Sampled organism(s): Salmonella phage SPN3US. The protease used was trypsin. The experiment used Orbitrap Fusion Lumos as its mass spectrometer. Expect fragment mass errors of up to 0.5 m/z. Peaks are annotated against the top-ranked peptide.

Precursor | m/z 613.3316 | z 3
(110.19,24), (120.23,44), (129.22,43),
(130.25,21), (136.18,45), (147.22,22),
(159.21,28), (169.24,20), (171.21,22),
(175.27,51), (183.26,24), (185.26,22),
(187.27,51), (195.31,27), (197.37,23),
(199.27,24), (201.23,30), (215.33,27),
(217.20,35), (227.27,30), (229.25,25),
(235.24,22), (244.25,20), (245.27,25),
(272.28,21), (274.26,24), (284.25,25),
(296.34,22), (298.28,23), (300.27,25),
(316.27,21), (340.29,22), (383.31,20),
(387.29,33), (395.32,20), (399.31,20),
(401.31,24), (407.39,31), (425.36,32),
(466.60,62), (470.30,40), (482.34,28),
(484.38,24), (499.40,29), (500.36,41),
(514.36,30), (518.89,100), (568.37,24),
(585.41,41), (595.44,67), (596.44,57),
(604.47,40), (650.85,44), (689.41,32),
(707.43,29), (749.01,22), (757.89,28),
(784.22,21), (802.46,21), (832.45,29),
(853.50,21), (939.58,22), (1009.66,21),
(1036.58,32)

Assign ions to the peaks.
147.22 [y1+ +K] | 689.41 [y7+] | 939.58 [y9+ +HI] | 470.30 [y9++] | 650.85 [y12++ +TYP] | 707.43 [y13++ +L] | 757.89 [y14++ +T] | 425.36 [b4+] | 129.22 [y1-H2O+] | 244.25 [y2-NH3+] | 296.34 [a3+] | 518.89 [y10++ or b9++] | 802.46 [y8+ or b7+] | 1036.58 [y10+ or b9+] | 110.19 [imm H] | 136.18 [imm Y]

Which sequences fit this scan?
[Gln->pyro-Glu]-QIVTLTYPHIGNVGTNK (99%)

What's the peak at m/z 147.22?
The ion y1+ gives the peak at m/z 147.22; it corresponds to the last residue (K), charge 1+.